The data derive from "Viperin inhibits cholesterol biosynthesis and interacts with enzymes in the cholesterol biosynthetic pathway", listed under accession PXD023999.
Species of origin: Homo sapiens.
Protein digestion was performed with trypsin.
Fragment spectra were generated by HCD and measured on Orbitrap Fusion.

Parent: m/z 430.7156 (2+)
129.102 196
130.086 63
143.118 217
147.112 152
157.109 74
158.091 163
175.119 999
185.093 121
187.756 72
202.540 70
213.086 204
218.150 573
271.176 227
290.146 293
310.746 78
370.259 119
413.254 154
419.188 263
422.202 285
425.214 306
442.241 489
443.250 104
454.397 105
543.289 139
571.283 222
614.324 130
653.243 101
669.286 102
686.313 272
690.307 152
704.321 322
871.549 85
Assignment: RGLDEDR [98%]
Calculated monoisotopic mass: 859.4148 Da; Mass error: +2.2 ppm; Share of listed intensity explained: 57%; Observed mass: 859.417 Da; Order not fixed by the main ion series: G2-D4
Peak labels: [(175.119, "y1"), (442.241, "b4"), (704.321, "y6"), (425.214, "b4-NH3"), (290.146, "y2"), (422.202, "precursor-NH3++"), (686.313, "b6"), (419.188, "y3"), (571.283, "b5"), (158.091, "y1-NH3"), (543.289, "a5"), (669.286, "b6-NH3"), (157.109, "y1-H2O")]